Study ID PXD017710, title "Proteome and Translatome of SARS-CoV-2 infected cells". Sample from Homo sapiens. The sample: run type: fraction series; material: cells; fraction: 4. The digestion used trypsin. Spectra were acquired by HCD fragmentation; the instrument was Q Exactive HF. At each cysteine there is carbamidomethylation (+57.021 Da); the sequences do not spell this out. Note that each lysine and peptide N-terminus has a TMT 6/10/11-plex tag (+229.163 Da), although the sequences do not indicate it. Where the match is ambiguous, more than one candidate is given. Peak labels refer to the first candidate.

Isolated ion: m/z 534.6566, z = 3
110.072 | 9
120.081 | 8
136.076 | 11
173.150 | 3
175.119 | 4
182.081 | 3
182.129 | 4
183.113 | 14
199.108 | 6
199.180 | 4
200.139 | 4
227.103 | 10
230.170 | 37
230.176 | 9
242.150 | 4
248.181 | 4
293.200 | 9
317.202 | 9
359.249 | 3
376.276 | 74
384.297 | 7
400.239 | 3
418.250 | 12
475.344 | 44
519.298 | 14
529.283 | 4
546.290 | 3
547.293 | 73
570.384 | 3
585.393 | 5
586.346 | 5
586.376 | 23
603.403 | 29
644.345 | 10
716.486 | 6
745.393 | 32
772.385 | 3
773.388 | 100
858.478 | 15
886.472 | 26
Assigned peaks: {"376.276": "y1", "475.344": "y2", "603.403": "y3", "716.486": "y4", "317.202": "b1", "418.250": "b2", "547.293": "b3", "644.345": "b4", "773.388": "b5", "886.472": "b6", "359.249": "y1-NH3", "585.393": "y3-H2O", "586.376": "y3-NH3", "400.239": "b2-H2O", "529.283": "b3-H2O", "519.298": "a3", "745.393": "a5", "858.478": "a6", "199.108": "int(EP-CO)", "227.103": "int(EP)", "242.150": "int(IQ)", "230.170": "tag ion"}
Peptide candidates: {"STEPELIQVK": "almost certain, 99%"}
Modifications: only the fixed ones; Elemental formula: C66[13C]8H126N14[15N]2O22; Precursor mass error: +2.4 ppm; Intensity explained: 83%; Backbone bonds with an ion: 9 of 9; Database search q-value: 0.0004; Protein: Neutral amino acid transporter B(0) (SLC1A5, Q15758); Residues: 493-502; Species: Homo sapiens